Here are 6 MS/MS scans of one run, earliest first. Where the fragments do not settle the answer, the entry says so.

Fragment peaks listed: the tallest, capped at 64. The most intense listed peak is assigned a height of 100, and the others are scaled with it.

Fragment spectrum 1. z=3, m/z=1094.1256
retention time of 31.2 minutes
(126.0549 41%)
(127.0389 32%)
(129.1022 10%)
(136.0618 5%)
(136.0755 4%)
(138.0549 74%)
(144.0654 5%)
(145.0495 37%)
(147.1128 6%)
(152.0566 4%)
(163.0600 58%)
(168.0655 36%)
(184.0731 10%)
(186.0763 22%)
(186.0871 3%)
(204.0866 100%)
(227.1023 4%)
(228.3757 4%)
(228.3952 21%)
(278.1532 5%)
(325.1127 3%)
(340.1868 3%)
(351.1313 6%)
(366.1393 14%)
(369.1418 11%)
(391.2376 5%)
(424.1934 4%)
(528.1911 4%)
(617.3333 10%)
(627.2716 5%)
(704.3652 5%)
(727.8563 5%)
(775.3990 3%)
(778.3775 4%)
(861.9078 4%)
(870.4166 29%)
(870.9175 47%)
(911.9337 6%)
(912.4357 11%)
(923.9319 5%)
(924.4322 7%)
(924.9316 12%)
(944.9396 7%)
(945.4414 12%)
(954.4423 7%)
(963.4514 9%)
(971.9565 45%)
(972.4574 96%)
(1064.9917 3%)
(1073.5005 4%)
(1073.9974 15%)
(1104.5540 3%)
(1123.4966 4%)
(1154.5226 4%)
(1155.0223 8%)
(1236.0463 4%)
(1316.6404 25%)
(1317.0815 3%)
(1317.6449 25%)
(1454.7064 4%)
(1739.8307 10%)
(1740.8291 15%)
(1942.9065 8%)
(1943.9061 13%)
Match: N(+1540.53)ATHPDESLASPELMK
Assignment confidence: very likely, 90%
Competing matches: -
Matched peaks:
(126.0549 41%) <n/a>
(127.0389 32%) <n/a>
(129.1022 10%) <y1-18>
(136.0618 5%) <n/a>
(136.0755 4%) <n/a>
(138.0549 74%) <ox HexNAc fragment>
(144.0654 5%) <ox HexNAc fragment>
(145.0495 37%) <n/a>
(147.1128 6%) <y1>
(152.0566 4%) <n/a>
(163.0600 58%) <n/a>
(168.0655 36%) <ox HexNAc-2H2O>
(184.0731 10%) <n/a>
(186.0763 22%) <ox HexNAc-H2O>
(186.0871 3%) <b2>
(204.0866 100%) <ox HexNAc>
(227.1023 4%) <int PE>
(228.3757 4%) <n/a>
(228.3952 21%) <n/a>
(278.1532 5%) <y2>
(325.1127 3%) <n/a>
(340.1868 3%) <int PEL>
(351.1313 6%) <n/a>
(366.1393 14%) <ox HexHexNAc>
(369.1418 11%) <n/a>
(391.2376 5%) <y3>
(424.1934 4%) <b4>
(528.1911 4%) <ox Hex2HexNAc>
(617.3333 10%) <y5>
(627.2716 5%) <n/a>
(704.3652 5%) <y6>
(727.8563 5%) <n/a>
(775.3990 3%) <y7>
(778.3775 4%) <n/a>
(861.9078 4%) <n/a>
(870.4166 29%) <Y0^2+>
(870.9175 47%) <Y0^2+ isotope>
(911.9337 6%) <n/a>
(912.4357 11%) <n/a>
(923.9319 5%) <n/a>
(924.4322 7%) <n/a>
(924.9316 12%) <n/a>
(944.9396 7%) <n/a>
(945.4414 12%) <n/a>
(954.4423 7%) <n/a>
(963.4514 9%) <n/a>
(971.9565 45%) <Y1^2+>
(972.4574 96%) <Y1^2+ isotope>
(1064.9917 3%) <n/a>
(1073.5005 4%) <Y2^2+>
(1073.9974 15%) <n/a>
(1104.5540 3%) <y10>
(1123.4966 4%) <b11>
(1154.5226 4%) <Y3^2+>
(1155.0223 8%) <Y3^2+ isotope>
(1236.0463 4%) <n/a>
(1316.6404 25%) <y12>
(1317.0815 3%) <n/a>
(1317.6449 25%) <y12 isotope>
(1454.7064 4%) <n/a>
(1739.8307 10%) <Y0>
(1740.8291 15%) <Y0 isotope>
(1942.9065 8%) <Y1>
(1943.9061 13%) <Y1 isotope>

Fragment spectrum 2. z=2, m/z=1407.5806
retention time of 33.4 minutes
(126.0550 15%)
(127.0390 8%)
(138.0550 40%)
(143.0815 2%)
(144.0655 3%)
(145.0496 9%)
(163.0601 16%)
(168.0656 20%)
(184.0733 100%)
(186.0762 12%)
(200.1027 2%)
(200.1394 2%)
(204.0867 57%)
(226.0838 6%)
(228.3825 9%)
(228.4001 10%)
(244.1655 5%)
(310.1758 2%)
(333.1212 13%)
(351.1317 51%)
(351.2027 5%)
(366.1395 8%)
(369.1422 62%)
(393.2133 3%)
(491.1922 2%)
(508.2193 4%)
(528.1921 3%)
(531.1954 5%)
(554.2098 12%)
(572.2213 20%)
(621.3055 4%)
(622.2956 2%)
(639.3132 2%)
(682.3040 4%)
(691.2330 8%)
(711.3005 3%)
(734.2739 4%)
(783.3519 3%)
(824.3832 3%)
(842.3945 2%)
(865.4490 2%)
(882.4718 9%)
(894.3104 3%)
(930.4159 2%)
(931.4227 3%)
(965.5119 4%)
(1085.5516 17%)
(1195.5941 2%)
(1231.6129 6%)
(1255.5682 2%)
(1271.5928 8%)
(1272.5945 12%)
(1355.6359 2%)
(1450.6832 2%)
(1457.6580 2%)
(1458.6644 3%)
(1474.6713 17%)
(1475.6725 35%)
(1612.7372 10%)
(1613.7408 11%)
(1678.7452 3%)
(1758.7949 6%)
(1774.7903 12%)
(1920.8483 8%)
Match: no confident match

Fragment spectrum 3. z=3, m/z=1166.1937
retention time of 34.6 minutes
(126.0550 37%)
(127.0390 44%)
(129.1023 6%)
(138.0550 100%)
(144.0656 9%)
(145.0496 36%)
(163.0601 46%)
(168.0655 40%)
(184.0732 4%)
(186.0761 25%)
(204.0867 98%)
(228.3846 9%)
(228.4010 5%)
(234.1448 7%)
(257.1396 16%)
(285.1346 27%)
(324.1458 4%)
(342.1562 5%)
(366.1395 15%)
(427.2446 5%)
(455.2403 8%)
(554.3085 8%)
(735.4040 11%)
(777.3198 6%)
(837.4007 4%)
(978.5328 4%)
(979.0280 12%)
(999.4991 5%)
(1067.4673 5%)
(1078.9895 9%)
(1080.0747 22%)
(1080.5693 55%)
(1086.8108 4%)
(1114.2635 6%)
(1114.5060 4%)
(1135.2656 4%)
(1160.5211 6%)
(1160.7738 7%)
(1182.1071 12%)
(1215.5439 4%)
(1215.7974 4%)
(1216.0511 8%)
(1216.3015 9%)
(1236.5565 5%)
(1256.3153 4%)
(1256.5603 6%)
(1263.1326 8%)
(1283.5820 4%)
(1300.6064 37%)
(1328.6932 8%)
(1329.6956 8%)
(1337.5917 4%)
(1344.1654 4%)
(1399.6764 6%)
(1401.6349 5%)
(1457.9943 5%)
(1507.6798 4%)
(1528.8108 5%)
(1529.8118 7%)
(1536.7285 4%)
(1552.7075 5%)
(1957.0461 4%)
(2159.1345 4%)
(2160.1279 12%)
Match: not identified

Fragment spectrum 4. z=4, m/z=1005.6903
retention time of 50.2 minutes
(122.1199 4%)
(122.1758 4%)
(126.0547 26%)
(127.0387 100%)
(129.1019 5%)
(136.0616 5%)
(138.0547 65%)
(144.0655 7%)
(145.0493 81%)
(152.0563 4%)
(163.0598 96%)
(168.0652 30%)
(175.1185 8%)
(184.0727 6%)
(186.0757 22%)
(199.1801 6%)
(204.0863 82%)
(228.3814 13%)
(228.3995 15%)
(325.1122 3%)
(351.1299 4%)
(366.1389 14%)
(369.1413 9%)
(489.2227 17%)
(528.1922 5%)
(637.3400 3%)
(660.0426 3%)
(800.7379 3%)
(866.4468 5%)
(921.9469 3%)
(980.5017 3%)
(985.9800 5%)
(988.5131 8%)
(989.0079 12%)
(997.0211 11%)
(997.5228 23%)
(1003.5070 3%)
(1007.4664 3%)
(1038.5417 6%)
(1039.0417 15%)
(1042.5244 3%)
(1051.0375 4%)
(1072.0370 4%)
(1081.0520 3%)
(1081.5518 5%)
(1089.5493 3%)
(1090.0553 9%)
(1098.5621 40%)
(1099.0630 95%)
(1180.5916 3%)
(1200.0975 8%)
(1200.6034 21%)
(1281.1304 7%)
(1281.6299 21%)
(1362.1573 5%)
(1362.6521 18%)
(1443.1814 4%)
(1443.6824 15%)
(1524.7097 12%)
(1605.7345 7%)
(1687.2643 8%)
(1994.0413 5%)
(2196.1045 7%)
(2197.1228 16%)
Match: LLQFNLFN(+2026.69)HTQNYGKR
Assignment confidence: very likely, 90%
Competing matches: -
Matched peaks:
(122.1199 4%) <n/a>
(122.1758 4%) <n/a>
(126.0547 26%) <n/a>
(127.0387 100%) <n/a>
(129.1019 5%) <n/a>
(136.0616 5%) <n/a>
(138.0547 65%) <ox HexNAc fragment>
(144.0655 7%) <ox HexNAc fragment>
(145.0493 81%) <n/a>
(152.0563 4%) <n/a>
(163.0598 96%) <n/a>
(168.0652 30%) <ox HexNAc-2H2O>
(175.1185 8%) <y1>
(184.0727 6%) <n/a>
(186.0757 22%) <ox HexNAc-H2O>
(199.1801 6%) <a2>
(204.0863 82%) <ox HexNAc>
(228.3814 13%) <n/a>
(228.3995 15%) <n/a>
(325.1122 3%) <n/a>
(351.1299 4%) <n/a>
(366.1389 14%) <ox HexHexNAc>
(369.1413 9%) <n/a>
(489.2227 17%) <n/a>
(528.1922 5%) <ox Hex2HexNAc>
(637.3400 3%) <y5>
(660.0426 3%) <n/a>
(800.7379 3%) <n/a>
(866.4468 5%) <y7>
(921.9469 3%) <n/a>
(980.5017 3%) <n/a>
(985.9800 5%) <n/a>
(988.5131 8%) <n/a>
(989.0079 12%) <n/a>
(997.0211 11%) <Y0^2+>
(997.5228 23%) <Y0^2+ isotope>
(1003.5070 3%) <y8>
(1007.4664 3%) <n/a>
(1038.5417 6%) <n/a>
(1039.0417 15%) <n/a>
(1042.5244 3%) <n/a>
(1051.0375 4%) <n/a>
(1072.0370 4%) <n/a>
(1081.0520 3%) <n/a>
(1081.5518 5%) <n/a>
(1089.5493 3%) <n/a>
(1090.0553 9%) <n/a>
(1098.5621 40%) <Y1^2+>
(1099.0630 95%) <Y1^2+ isotope>
(1180.5916 3%) <n/a>
(1200.0975 8%) <Y2^2+>
(1200.6034 21%) <Y2^2+ isotope>
(1281.1304 7%) <Y3^2+>
(1281.6299 21%) <Y3^2+ isotope>
(1362.1573 5%) <Y4^2+>
(1362.6521 18%) <n/a>
(1443.1814 4%) <Y5^2+>
(1443.6824 15%) <n/a>
(1524.7097 12%) <n/a>
(1605.7345 7%) <n/a>
(1687.2643 8%) <n/a>
(1994.0413 5%) <n/a>
(2196.1045 7%) <Y1>
(2197.1228 16%) <Y1 isotope>

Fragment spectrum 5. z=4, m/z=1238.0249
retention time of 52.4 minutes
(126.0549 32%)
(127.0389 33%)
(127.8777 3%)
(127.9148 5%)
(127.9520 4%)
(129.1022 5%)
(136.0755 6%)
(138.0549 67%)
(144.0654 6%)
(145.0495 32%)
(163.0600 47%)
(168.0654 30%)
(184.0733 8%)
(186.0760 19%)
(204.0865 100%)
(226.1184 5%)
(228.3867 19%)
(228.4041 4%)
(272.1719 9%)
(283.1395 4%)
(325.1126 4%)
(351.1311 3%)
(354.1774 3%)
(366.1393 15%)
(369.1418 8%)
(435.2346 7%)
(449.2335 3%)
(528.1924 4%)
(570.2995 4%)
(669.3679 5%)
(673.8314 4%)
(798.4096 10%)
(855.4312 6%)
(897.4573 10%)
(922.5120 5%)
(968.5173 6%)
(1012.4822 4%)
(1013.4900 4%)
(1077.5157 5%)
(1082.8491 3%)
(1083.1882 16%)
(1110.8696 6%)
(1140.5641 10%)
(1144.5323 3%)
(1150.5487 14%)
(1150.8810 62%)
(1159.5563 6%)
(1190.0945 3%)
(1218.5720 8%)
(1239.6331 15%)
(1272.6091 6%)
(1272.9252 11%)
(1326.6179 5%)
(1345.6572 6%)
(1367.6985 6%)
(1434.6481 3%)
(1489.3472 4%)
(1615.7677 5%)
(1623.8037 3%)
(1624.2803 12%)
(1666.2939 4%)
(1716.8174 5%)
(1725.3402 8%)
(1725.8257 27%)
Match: DRAVQVEGIDGVQYAANDSVFDNGYKYPR with an N-glycan of about 1703 Da, composition not settled
Assignment confidence: very likely, 90%
Competing matches: -
Matched peaks:
(126.0549 32%) <n/a>
(127.0389 33%) <n/a>
(127.8777 3%) <n/a>
(127.9148 5%) <n/a>
(127.9520 4%) <n/a>
(129.1022 5%) <n/a>
(136.0755 6%) <imm(Y)>
(138.0549 67%) <ox HexNAc fragment>
(144.0654 6%) <ox HexNAc fragment>
(145.0495 32%) <n/a>
(163.0600 47%) <n/a>
(168.0654 30%) <ox HexNAc-2H2O>
(184.0733 8%) <n/a>
(186.0760 19%) <ox HexNAc-H2O>
(204.0865 100%) <ox HexNAc>
(226.1184 5%) <n/a>
(228.3867 19%) <n/a>
(228.4041 4%) <n/a>
(272.1719 9%) <y2>
(283.1395 4%) <n/a>
(325.1126 4%) <n/a>
(351.1311 3%) <n/a>
(354.1774 3%) <n/a>
(366.1393 15%) <ox HexHexNAc>
(369.1418 8%) <n/a>
(435.2346 7%) <y3>
(449.2335 3%) <y7^2+>
(528.1924 4%) <ox Hex2HexNAc>
(570.2995 4%) <b5>
(669.3679 5%) <b6>
(673.8314 4%) <n/a>
(798.4096 10%) <b7>
(855.4312 6%) <b8>
(897.4573 10%) <y7>
(922.5120 5%) <n/a>
(968.5173 6%) <b9>
(1012.4822 4%) <y8>
(1013.4900 4%) <y8 isotope>
(1077.5157 5%) <n/a>
(1082.8491 3%) <Y0^3+>
(1083.1882 16%) <n/a>
(1110.8696 6%) <n/a>
(1140.5641 10%) <b11>
(1144.5323 3%) <n/a>
(1150.5487 14%) <Y1^3+>
(1150.8810 62%) <n/a>
(1159.5563 6%) <y9>
(1190.0945 3%) <n/a>
(1218.5720 8%) <n/a>
(1239.6331 15%) <b12>
(1272.6091 6%) <n/a>
(1272.9252 11%) <n/a>
(1326.6179 5%) <n/a>
(1345.6572 6%) <y11>
(1367.6985 6%) <b13>
(1434.6481 3%) <n/a>
(1489.3472 4%) <n/a>
(1615.7677 5%) <n/a>
(1623.8037 3%) <n/a>
(1624.2803 12%) <n/a>
(1666.2939 4%) <n/a>
(1716.8174 5%) <n/a>
(1725.3402 8%) <n/a>
(1725.8257 27%) <n/a>

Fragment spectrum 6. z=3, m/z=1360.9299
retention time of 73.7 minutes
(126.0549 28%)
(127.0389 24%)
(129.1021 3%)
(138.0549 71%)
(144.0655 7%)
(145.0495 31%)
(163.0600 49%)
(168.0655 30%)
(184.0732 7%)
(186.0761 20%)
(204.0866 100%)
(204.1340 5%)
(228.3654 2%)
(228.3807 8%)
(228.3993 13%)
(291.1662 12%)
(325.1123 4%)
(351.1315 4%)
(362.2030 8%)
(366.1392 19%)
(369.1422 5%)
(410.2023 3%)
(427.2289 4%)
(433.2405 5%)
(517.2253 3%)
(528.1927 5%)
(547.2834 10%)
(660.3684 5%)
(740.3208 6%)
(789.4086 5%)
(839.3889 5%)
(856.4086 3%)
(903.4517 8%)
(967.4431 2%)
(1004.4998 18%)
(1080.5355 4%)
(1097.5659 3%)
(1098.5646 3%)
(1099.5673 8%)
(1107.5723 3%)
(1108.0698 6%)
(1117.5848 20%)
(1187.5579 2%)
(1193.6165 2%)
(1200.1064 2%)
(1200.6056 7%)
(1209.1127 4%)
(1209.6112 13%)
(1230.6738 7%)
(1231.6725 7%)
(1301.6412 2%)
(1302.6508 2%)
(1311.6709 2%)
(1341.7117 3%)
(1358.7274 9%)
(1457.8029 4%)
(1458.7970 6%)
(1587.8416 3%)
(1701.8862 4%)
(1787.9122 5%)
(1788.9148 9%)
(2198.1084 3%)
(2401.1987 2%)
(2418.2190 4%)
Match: QAN(+1864.63)ISNEVQILTNELNAASGK selected as M+2
Assignment confidence: very likely, 90%
Competing matches: -
Matched peaks:
(126.0549 28%) <n/a>
(127.0389 24%) <n/a>
(129.1021 3%) <y1-18>
(138.0549 71%) <ox HexNAc fragment>
(144.0655 7%) <ox HexNAc fragment>
(145.0495 31%) <n/a>
(163.0600 49%) <n/a>
(168.0655 30%) <ox HexNAc-2H2O>
(184.0732 7%) <n/a>
(186.0761 20%) <ox HexNAc-H2O>
(204.0866 100%) <ox HexNAc>
(204.1340 5%) <y2>
(228.3654 2%) <n/a>
(228.3807 8%) <n/a>
(228.3993 13%) <n/a>
(291.1662 12%) <y3>
(325.1123 4%) <n/a>
(351.1315 4%) <n/a>
(362.2030 8%) <y4>
(366.1392 19%) <ox HexHexNAc>
(369.1422 5%) <n/a>
(410.2023 3%) <b4-17>
(427.2289 4%) <b4>
(433.2405 5%) <y5>
(517.2253 3%) <n/a>
(528.1927 5%) <ox Hex2HexNAc>
(547.2834 10%) <y6>
(660.3684 5%) <y7>
(740.3208 6%) <b7-17>
(789.4086 5%) <y8>
(839.3889 5%) <b8-17>
(856.4086 3%) <b8>
(903.4517 8%) <y9>
(967.4431 2%) <b9-17>
(1004.4998 18%) <y10>
(1080.5355 4%) <b10-17>
(1097.5659 3%) <b10>
(1098.5646 3%) <b10 isotope>
(1099.5673 8%) <y11-18>
(1107.5723 3%) <Y0^2+>
(1108.0698 6%) <Y0^2+ isotope>
(1117.5848 20%) <y11>
(1187.5579 2%) <n/a>
(1193.6165 2%) <b11-17>
(1200.1064 2%) <n/a>
(1200.6056 7%) <n/a>
(1209.1127 4%) <Y1^2+>
(1209.6112 13%) <Y1^2+ isotope>
(1230.6738 7%) <y12>
(1231.6725 7%) <y12 isotope>
(1301.6412 2%) <n/a>
(1302.6508 2%) <n/a>
(1311.6709 2%) <n/a>
(1341.7117 3%) <y13-17>
(1358.7274 9%) <y13>
(1457.8029 4%) <y14>
(1458.7970 6%) <y14 isotope>
(1587.8416 3%) <n/a>
(1701.8862 4%) <n/a>
(1787.9122 5%) <y17>
(1788.9148 9%) <y17 isotope>
(2198.1084 3%) <n/a>
(2401.1987 2%) <n/a>
(2418.2190 4%) <n/a>

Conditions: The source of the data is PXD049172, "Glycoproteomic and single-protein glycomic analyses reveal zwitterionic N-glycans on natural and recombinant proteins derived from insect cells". Species in the dataset: Spodoptera frugiperda and Trichoplusia ni. Sf9 cells grown 4 days in plain IPL-41 medium, lysed in urea, reduced, alkylated and trypsin-digested; C18-SPE cleanup, then IP-HILIC (TSK-Amide 80) glycopeptide fractionation; data-dependent nanoLC-ESI-MS/MS on an Orbitrap Exploris 480. The peptides result from digestion with trypsin. Instrument: Orbitrap Exploris 480.